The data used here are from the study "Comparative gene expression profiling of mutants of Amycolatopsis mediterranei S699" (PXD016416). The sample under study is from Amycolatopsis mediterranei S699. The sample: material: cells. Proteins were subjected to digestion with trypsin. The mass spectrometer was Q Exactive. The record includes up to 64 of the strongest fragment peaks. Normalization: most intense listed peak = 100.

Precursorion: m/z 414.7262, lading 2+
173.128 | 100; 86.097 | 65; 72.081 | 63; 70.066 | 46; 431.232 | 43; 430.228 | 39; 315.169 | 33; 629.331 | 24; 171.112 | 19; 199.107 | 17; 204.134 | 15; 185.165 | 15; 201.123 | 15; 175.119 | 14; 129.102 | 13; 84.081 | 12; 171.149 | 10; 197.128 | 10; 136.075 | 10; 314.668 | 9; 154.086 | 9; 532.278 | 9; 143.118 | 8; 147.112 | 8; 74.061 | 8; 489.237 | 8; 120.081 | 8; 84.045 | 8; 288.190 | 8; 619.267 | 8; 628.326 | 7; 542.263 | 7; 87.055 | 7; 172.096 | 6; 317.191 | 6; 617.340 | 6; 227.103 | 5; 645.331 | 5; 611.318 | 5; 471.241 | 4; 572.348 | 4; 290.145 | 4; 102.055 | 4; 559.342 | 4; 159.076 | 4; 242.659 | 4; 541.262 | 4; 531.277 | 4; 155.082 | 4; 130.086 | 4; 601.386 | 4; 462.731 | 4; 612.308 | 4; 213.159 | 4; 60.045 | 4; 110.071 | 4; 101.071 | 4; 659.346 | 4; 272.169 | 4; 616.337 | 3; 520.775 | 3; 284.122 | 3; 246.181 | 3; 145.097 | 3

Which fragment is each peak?
147.112 [y1], 204.134 [y2], 430.228 [y4], 531.277 [y5], 628.326 [y6], 314.668 [y6^2], 201.123 [b2], 129.102 [y1-18], 130.086 [y1-17], 315.169 [y3-18], 60.045 [a1], 173.128 [a2], 171.112 [int. PT-28], 199.107 [int. PT], 227.103 [int. PE], 284.122 [int. PEG], 70.066 [imm. P], 74.061 [imm. T], 84.045 [imm. E-18], 84.081 [imm. K-17], 86.097 [imm. L/I], 102.055 [imm. E]

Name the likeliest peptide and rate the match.
SLPTPEGK (prob. 98%)

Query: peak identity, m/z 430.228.
The signal at m/z 430.228 is annotated y4: the last 4 residues (PEGK), charge 1+.

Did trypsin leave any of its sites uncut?
No, none.

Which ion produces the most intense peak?
It is a2 at m/z 173.128: the first 2 residues (SL), charge 1+, minus CO.